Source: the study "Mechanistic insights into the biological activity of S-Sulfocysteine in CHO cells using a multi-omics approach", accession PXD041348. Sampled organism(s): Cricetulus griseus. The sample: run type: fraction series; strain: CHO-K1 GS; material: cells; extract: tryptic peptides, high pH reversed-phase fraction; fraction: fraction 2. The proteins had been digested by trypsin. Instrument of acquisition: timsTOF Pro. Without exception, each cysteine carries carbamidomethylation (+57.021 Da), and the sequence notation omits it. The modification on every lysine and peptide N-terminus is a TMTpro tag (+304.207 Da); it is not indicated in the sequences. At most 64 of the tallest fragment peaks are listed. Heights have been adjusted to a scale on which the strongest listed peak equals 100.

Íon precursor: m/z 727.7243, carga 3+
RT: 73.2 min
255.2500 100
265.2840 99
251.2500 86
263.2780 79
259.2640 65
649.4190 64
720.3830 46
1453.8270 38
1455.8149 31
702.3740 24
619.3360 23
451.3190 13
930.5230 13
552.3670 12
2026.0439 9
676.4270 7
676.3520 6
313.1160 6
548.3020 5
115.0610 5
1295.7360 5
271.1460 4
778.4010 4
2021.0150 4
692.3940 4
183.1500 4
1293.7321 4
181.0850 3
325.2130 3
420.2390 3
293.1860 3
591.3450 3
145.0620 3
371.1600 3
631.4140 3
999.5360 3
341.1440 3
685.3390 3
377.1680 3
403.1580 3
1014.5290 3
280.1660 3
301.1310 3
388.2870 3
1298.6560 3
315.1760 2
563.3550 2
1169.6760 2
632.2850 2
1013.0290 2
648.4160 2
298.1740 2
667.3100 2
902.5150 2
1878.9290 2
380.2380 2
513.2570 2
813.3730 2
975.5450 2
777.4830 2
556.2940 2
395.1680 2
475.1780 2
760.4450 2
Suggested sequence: DQATPLSENSGQPTK
Probability correct: 99%
Next best: nothing close
Modified residues: only the fixed ones
Elemental formula: C80[13C]14H155N21[15N]4O33
Bonds covered: 9 of 14
Taxon: Cricetulus griseus
Observed mass: 2180.151 Da
Peak annotations: 451.3190: y1 | 552.3670: y2 | 649.4190: y3 | 325.2130: y3(2+) | 777.4830: y4 | 420.2390: b1 | 548.3020: b2 | 619.3360: b3 | 720.3830: b4 | 930.5230: b6 | 631.4140: y3-H2O | 760.4450: y4-NH3 | 380.2380: y4-H2O(2+) | 702.3740: b4-H2O | 999.5360: b7-H2O | 591.3450: a3 | 280.1660: int PLS-H2O | 298.1740: int PLS